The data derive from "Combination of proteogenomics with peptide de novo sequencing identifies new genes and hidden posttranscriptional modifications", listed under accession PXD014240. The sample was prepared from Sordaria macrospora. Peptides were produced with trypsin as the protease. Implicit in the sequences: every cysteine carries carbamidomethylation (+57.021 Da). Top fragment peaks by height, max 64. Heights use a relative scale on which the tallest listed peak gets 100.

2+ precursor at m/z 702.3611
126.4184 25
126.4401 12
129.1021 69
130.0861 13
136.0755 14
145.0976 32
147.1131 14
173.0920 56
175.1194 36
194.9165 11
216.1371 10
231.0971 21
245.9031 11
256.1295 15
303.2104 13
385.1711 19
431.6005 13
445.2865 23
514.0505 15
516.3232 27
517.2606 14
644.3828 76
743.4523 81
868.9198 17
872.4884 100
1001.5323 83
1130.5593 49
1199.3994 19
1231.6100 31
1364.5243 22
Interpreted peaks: y1 175.12, y2 303.21, y4 445.29, y5 516.32, y6 644.38, y7 743.45, y8 872.49, y9 1001.53, y10 1130.56, y11 1231.61, b2 173.09, b3-H2O 256.13, b4-H2O 385.17, a2 145.10, internal-TE 231.10
Possible identities:
1. TATEEEVQAAAKR - firm
Monoisotopic mass: 1402.7052 Da
Share of listed intensity explained: 70%
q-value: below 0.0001
Source protein: Phenol 2-monooxygenase (SMACR_06784, A0A8S8ZNQ0)
Position in protein: 261-273
Protein's organism: Sordaria macrospora
Observed mass: 1402.708 Da
Stretches of unproven order: T1-A2